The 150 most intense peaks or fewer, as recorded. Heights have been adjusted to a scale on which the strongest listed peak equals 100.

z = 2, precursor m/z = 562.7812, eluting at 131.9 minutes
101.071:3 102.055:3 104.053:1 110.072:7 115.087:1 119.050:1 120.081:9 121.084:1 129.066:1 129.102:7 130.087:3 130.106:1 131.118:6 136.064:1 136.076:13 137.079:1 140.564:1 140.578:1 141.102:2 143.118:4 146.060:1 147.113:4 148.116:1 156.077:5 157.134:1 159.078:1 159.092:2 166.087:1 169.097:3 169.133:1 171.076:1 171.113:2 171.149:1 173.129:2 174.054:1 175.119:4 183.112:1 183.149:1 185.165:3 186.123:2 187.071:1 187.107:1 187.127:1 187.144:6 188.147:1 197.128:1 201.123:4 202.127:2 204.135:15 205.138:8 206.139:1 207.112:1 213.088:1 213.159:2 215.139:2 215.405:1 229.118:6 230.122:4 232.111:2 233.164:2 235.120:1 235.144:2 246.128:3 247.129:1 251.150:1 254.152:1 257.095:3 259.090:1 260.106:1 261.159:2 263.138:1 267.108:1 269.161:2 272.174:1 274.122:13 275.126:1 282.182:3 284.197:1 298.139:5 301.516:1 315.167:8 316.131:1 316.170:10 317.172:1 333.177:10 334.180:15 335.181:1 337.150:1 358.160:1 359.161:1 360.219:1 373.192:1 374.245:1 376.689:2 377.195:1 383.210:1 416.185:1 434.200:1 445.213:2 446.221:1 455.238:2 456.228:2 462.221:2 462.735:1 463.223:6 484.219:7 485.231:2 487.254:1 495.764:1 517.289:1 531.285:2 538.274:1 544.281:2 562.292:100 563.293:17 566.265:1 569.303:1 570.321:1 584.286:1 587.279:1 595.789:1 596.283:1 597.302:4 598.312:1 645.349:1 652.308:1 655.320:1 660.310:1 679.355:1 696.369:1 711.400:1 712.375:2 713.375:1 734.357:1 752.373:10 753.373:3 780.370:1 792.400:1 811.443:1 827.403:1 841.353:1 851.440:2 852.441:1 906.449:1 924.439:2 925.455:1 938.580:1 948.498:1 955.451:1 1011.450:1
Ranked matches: {"LC(cam)VPAEWIH": "high"}
Modified residues: carbamidomethylation on C2
Precursor error: -0.5 ppm
Share of listed intensity explained: 13%
Bond coverage: 7 of 8
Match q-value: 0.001
Residues the ladder does not order: L1-C2
Fragment annotation: 102.06 immonium E, 110.07 immonium H, 156.08 y1, 159.09 immonium W, 246.13 a2, 247.13 a2 isotope, 251.15 y2-18, 269.16 y2, 274.12 b2, 275.13 b2 isotope, 373.19 b3, 376.69 y6(2+), 455.24 y3, 566.27 y4-18, 584.29 y4, 652.31 b6-18, 655.32 y5, 734.36 y6-18, 752.37 y6, 753.37 y6 isotope, 851.44 y7, 852.44 y7 isotope

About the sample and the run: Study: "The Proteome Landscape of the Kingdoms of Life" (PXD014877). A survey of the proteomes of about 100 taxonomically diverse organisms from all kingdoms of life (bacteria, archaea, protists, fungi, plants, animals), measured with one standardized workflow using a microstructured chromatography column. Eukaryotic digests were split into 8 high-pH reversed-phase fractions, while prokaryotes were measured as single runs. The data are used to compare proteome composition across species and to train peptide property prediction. Experimental condition: organism: Gallus gallus; fraction: high-pH fraction 7. Cleaved with trypsin. Mass spectrometer Q Exactive, fragmentation HCD.